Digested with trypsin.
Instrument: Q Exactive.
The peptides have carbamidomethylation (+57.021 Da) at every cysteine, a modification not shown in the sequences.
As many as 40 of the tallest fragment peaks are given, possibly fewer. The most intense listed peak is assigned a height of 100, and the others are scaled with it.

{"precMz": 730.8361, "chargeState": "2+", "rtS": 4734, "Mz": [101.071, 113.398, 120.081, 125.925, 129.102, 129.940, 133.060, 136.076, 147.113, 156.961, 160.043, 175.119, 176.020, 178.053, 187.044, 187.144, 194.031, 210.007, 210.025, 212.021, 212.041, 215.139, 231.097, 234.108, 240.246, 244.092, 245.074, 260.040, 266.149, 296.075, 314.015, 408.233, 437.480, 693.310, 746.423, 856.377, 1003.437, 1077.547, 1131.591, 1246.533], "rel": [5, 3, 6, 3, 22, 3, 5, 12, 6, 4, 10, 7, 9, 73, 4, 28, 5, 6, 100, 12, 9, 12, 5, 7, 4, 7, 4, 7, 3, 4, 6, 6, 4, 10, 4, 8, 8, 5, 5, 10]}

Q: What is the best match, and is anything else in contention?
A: TLDQFYSRDTTN
P(correct): 0.99

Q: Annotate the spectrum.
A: y1 (133.060) | y2 (234.108) | y6 (693.310) | y7 (856.377) | y8 (1003.437) | y10 (1246.533) | b2 (215.139) | a2 (187.144) | imm(Q) (101.071) | imm(F) (120.081) | imm(Y) (136.076)

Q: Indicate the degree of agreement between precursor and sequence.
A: -0.2 ppm, based on a calculated m/z of 730.8362.

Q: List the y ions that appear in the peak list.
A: y1, y2, y6, y7, y8 and y10.